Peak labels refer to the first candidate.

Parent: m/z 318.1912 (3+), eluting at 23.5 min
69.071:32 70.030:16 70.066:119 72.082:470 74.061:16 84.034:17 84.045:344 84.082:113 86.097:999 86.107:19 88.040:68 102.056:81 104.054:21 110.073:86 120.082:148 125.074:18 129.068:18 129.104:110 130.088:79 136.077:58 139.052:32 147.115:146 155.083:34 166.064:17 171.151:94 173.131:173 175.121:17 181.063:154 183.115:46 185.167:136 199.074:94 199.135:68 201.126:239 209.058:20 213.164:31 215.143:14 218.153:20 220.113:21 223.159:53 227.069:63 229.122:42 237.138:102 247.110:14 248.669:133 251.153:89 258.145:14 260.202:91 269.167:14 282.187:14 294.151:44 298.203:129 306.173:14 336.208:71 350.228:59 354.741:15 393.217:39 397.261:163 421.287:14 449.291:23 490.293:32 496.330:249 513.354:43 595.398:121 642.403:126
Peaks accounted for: Imm-V at 72.082, y1²⁺ at 74.061, Imm-E-H2O at 84.045, Imm-K-NH3 at 84.082, Imm-L/I at 86.097, Imm-D at 88.040, a1 at 102.056, Imm-H at 110.073, y1-H2O at 129.104, y1-NH3 at 130.088, y1 at 147.115, internal LV-CO at 185.167, y3²⁺ at 199.135, internal DL-CO at 201.126, internal LV at 213.164, internal HI-CO at 223.159, b2-H2O at 227.069, internal DL at 229.122, internal VH at 237.138, y4²⁺ at 248.669, internal HI at 251.153, y2 at 260.202, y5²⁺ at 298.203, internal VVH at 336.208, y6²⁺ at 354.741, y3 at 397.261, internal LVVH at 449.291, y4 at 496.330, y5 at 595.398
ID: EDLVVHIK
Conf.: 0.98
Chemical formula: C43H73N11O13 | Monoisotopic mass: 951.5389 Da | Matched intensity: 73% | Bonds covered: 6 of 7 | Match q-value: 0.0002 | Measured neutral mass: 951.552 Da | Order not fixed by the main ion series: E1-D2

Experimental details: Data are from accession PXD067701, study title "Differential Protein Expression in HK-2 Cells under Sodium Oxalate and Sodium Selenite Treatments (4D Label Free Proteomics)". The sample was taken from Homo sapiens. Experimental condition: strain: HK-2; material: cells; treatment: sodium oxalate. The proteins underwent trypsin digestion. Acquisition details: instrument Q Exactive, fragmentation HCD.